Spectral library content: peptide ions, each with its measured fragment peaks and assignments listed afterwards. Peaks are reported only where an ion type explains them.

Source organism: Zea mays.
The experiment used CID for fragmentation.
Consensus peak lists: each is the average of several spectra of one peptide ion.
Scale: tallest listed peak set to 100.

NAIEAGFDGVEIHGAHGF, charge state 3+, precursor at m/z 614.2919
281.159 32 b3-H2O
299.162 23 b3
369.682 18 y7++
625.273 51 y6
643.289 34 y12++
671.802 49 y13++
707.324 100 y14++
762.820 22 y15-H2O++
771.842 76 y15++
828.383 39 y16++
867.393 52 y8
966.458 20 y9
1023.482 51 y10
1138.506 20 y11
How sure: confident